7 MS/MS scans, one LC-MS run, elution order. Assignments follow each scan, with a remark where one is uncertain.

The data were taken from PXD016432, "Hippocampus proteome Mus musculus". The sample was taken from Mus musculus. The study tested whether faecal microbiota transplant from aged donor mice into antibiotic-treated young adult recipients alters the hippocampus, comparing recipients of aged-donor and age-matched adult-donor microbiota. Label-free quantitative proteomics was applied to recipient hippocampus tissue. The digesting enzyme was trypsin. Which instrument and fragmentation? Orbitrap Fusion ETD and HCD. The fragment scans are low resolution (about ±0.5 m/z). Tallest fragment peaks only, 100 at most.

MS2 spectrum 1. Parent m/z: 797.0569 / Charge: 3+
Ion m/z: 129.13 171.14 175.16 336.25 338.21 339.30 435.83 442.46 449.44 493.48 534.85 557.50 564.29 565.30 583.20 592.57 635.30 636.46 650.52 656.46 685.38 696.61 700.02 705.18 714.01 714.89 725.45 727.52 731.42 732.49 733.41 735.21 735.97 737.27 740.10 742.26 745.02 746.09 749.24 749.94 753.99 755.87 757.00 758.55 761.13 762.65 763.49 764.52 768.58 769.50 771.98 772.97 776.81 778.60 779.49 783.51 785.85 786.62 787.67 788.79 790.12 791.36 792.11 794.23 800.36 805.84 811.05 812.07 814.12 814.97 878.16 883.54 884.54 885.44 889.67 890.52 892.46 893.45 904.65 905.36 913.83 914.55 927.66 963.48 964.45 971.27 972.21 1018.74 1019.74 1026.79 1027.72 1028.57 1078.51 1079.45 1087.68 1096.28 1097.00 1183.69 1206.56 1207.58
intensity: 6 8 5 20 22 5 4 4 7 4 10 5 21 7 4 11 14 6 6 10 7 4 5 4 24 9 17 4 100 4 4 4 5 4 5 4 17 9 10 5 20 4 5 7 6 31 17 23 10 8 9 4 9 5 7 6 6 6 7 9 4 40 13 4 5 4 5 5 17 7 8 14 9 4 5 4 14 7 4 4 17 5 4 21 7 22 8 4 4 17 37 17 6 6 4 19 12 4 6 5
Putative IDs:
1. VVHLYRN(+0.98)GKDQDAEQAPEYR | high, 98%
Observed mass: 2388.149 Da
Ions assigned: 171.14: a2+; 175.16: y1+; 336.25: b3+; 338.21: y2+; 534.85: b9++; 564.29: y4+; 565.30: y4+ isotope; 592.57: b10++; 635.30: y5+; 636.46: y5+ isotope; 656.46: b11++; 714.01: b12++; 725.45: y12++; 731.42: y18+++; 745.02: y13-H2O++; 749.24: b13++; 753.99: y13++; 768.58: b6+; 791.36: p-H2O+++; 814.12: b14++; 878.16: b15++; 883.54: b7+; 884.54: b7+ isotope; 892.46: y7+; 893.45: y7+ isotope; 913.83: b16++; 963.48: y8+; 964.45: y8+ isotope; 971.27: y16++; 1026.79: b18++; 1027.72: y17++; 1078.51: y9+; 1096.28: y18++; 1183.69: b10+; 1206.56: y10+; 1207.58: y10+ isotope

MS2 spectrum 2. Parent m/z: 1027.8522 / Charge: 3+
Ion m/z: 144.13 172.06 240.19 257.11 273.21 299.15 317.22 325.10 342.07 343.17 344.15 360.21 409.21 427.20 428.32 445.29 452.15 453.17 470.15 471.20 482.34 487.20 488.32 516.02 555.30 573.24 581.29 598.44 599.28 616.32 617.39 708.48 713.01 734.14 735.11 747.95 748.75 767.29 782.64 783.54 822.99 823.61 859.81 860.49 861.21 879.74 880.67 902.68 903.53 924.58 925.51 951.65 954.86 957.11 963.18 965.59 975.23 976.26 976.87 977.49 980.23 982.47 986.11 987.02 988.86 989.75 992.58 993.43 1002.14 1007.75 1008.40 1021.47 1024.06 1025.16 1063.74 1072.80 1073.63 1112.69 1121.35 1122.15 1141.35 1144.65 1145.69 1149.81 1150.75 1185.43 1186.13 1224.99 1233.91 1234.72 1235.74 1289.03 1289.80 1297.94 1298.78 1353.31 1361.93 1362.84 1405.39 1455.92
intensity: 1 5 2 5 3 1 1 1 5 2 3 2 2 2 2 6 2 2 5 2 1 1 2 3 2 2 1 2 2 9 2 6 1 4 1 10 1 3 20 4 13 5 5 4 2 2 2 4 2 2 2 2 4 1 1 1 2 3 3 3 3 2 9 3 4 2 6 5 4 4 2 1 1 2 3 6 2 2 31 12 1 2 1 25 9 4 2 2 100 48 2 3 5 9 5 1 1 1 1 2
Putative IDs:
1. (+43.01)-QTSQQPAGPPAQQRPPPQGGPPQPGPGPQR | medium, 80%
Observed mass: 3080.535 Da
Ions assigned: 172.06: b1+; 273.21: b2+; 360.21: b3+; 488.32: b4+; 516.02: y10++; 599.28: b5-NH3+; 616.32: b5+; 617.39: b5+ isotope; 708.48: y7+; 734.14: y15++; 747.95: y22+++; 782.64: y16++; 822.99: y25+++; 860.49: y17++; 924.58: y18++; 1072.80: y21++; 1121.35: y22++; 1149.81: y23++; 1185.43: y24++; 1233.91: y25++; 1297.94: y26++

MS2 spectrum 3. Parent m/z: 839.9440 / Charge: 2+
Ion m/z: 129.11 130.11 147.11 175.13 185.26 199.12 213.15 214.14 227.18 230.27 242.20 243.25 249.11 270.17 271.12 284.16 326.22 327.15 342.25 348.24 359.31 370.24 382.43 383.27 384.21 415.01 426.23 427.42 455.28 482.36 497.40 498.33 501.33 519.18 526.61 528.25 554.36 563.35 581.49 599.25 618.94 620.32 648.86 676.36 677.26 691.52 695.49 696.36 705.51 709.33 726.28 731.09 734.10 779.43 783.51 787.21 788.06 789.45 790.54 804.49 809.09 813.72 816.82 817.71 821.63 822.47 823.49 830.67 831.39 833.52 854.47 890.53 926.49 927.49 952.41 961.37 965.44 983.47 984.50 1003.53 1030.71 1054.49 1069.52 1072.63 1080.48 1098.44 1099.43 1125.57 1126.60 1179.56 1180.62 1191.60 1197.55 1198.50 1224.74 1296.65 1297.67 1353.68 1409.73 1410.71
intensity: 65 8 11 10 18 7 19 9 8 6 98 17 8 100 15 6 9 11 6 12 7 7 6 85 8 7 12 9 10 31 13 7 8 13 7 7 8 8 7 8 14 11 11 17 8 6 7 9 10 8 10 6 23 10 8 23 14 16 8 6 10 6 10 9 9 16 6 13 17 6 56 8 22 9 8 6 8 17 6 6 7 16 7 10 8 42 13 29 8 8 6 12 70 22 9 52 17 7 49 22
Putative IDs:
1. (+57.02)-VLLVVDEPHTDWAK | low, 55%
Observed mass: 1677.873 Da
Ions assigned: 129.11: a1+; 147.11: y1+; 242.20: a2+; 270.17: b2+; 383.27: b3+; 384.21: b3+ isotope; 482.36: b4+; 501.33: y4-H2O+; 519.18: y4+; 563.35: b5-H2O+; 581.49: b5+; 599.25: y10++; 620.32: y5+; 648.86: y11++; 696.36: b6+; 705.51: y12++; 854.47: y7+; 965.44: y8-H2O+; 983.47: y8+; 984.50: y8+ isotope; 1080.48: y9-H2O+; 1098.44: y9+; 1099.43: y9+ isotope; 1179.56: y10-H2O+; 1197.55: y10+; 1198.50: y10+ isotope; 1296.65: y11+; 1297.67: y11+ isotope; 1409.73: y12+; 1410.71: y12+ isotope

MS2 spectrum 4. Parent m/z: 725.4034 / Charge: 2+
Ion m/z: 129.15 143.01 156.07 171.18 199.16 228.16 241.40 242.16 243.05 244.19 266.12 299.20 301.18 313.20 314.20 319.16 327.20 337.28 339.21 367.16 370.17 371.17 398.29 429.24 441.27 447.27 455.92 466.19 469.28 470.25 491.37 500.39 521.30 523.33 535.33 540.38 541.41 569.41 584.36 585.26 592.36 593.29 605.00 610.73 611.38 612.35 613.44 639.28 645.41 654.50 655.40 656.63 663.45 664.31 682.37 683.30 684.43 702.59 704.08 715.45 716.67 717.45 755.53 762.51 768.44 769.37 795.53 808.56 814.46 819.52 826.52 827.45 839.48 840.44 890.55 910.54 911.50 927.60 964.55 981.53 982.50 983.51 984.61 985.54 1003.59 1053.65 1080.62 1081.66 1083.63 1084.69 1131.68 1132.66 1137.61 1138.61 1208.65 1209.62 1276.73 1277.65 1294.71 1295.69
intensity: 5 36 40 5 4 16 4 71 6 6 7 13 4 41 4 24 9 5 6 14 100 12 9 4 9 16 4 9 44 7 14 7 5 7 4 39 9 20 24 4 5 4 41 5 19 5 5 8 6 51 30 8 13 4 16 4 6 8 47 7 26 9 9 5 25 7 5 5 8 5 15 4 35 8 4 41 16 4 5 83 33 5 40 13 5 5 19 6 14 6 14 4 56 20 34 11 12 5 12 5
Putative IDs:
1. (+43.01)-VVAGVAAALAHKYH | fairly high, 90%
Observed mass: 1448.792 Da
Ions assigned: 143.01: b1+; 156.07: y1+; 242.16: b2+; 301.18: y2-H2O+; 313.20: b3+; 319.16: y2+; 370.17: b4+; 371.17: b4+ isotope; 429.24: y3-H2O+; 441.27: a5+; 447.27: y3+; 455.92: y8++; 469.28: b5+; 470.25: b5+ isotope; 491.37: y9++; 523.33: b6-NH3+; 540.38: b6+; 541.41: b6+ isotope; 569.41: y11++; 584.36: y4+; 585.26: y4+ isotope; 605.00: y12++; 611.38: b7+; 612.35: b7+ isotope; 654.50: y13++; 682.37: b8+; 683.30: b8+ isotope; 716.67: p-H2O++; 768.44: y6+; 769.37: y6+ isotope; 795.53: b9+; 839.48: y7+; 840.44: y7+ isotope; 910.54: y8+; 911.50: y8+ isotope; 964.55: y9-NH3+; 981.53: y9+; 982.50: y9+ isotope; 1003.59: b11+; 1080.62: y10+; 1081.66: y10+ isotope; 1131.68: b12+; 1132.66: b12+ isotope; 1137.61: y11+; 1138.61: y11+ isotope; 1208.65: y12+; 1209.62: y12+ isotope; 1276.73: b13-H2O+; 1294.71: b13+; 1295.69: b13+ isotope

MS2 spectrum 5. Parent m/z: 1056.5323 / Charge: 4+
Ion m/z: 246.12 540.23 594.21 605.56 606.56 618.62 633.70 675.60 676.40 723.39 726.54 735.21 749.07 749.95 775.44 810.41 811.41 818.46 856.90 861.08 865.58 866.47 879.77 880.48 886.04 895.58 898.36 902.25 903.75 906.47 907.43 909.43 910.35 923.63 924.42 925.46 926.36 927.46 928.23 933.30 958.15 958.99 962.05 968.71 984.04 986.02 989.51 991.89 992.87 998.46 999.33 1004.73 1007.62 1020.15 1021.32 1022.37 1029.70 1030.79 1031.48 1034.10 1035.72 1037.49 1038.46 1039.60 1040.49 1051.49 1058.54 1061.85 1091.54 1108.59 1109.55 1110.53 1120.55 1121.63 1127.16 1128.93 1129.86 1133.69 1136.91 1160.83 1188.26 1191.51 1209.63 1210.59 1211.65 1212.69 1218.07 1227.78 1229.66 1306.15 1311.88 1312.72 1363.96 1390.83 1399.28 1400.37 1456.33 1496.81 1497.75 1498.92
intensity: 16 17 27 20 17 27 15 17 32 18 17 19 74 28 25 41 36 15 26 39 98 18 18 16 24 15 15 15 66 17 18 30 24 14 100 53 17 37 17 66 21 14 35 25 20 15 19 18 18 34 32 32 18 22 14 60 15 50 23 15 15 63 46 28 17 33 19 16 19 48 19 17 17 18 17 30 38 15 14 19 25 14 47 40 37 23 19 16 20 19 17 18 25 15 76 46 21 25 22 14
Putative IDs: not identified
Observed mass: 4222.100 Da

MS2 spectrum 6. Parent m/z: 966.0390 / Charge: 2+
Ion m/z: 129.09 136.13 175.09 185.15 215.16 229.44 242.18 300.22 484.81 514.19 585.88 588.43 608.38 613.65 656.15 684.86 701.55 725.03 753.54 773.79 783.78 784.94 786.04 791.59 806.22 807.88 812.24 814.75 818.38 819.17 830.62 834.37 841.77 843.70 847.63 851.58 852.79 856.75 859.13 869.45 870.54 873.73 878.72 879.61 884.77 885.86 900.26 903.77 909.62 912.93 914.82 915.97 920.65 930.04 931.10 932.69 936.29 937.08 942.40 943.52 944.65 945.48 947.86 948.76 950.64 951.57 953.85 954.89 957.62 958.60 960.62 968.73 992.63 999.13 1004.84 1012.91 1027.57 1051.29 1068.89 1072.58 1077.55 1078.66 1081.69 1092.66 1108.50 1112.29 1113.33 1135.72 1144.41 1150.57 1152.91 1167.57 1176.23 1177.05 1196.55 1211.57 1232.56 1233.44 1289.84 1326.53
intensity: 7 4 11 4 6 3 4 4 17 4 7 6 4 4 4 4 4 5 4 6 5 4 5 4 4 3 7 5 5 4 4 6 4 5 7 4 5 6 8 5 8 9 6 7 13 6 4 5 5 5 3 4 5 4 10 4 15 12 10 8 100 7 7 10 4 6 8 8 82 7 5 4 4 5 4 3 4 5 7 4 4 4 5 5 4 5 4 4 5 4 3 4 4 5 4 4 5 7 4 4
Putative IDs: no peptide assigned
Observed mass: 1930.063 Da

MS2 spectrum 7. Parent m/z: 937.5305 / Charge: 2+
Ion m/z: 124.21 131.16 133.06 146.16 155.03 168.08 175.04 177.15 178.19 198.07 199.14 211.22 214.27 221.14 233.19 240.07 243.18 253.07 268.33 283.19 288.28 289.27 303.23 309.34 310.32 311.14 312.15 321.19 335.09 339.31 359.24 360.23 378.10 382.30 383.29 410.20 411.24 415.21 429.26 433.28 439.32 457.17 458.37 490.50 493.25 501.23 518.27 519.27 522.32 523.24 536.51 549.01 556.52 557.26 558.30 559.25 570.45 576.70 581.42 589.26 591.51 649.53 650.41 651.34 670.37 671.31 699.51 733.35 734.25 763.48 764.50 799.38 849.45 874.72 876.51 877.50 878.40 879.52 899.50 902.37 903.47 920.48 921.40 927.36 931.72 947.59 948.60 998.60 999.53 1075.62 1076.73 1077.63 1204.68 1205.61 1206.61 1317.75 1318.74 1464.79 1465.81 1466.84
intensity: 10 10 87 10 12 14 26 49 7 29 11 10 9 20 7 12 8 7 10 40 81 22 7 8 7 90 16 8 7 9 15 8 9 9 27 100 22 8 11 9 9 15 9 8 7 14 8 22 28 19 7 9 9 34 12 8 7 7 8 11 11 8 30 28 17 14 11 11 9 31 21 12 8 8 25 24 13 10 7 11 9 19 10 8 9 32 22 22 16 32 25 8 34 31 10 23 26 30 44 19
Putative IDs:
1. (+43.01)-GPLVFLEQALIQYALR | fairly high, 90%
Observed mass: 1873.046 Da
Ions assigned: 175.04: y1+; 198.07: b2+; 283.19: a3+; 288.28: y2+; 311.14: b3+; 359.24: y3+; 382.30: a4+; 410.20: b4+; 411.24: b4+ isotope; 522.32: y4+; 557.26: b5+; 558.30: b5+ isotope; 650.41: y5+; 670.37: b6+; 763.48: y6+; 799.38: b7+; 876.51: y7+; 899.50: a8+; 927.36: b8+; 947.59: y8+; 948.60: y8+ isotope; 998.60: b9+; 999.53: b9+ isotope; 1075.62: y9+; 1076.73: y9+ isotope; 1204.68: y10+; 1205.61: y10+ isotope; 1317.75: y11+; 1464.79: y12+